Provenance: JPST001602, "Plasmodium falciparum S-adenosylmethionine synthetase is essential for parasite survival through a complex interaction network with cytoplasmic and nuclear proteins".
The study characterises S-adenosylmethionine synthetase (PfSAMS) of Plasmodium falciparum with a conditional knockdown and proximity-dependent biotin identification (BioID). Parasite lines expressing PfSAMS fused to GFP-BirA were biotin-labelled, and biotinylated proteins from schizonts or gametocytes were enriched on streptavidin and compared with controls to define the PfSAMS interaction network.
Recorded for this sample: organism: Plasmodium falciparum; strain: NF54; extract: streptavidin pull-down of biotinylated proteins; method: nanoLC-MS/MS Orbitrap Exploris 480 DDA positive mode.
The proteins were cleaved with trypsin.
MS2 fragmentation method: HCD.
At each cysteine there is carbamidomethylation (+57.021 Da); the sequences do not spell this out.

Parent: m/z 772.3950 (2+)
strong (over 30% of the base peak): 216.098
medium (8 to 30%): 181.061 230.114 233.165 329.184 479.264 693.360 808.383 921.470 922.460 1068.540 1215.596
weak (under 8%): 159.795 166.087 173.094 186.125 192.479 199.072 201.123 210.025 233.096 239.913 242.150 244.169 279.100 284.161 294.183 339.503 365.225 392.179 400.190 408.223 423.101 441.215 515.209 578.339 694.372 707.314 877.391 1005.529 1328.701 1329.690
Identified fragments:
199.072: b2-NH3
216.098: b2
242.150: QI internal
294.183: y2
329.184: b3
365.225: y3
479.264: y4
578.339: y5
693.360: y6
808.383: y7
921.470: y8
1068.540: y9
1215.596: y10
1328.701: y11
Match: SQIFFIDDVNAFK, 0.99
Calculated mass: 1542.7718 Da
Intensity explained: 59%
Bonds covered: 10 of 12
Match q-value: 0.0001
Observed mass: 1542.775 Da
Order not shown by the fragments: S1-Q2, F12-K13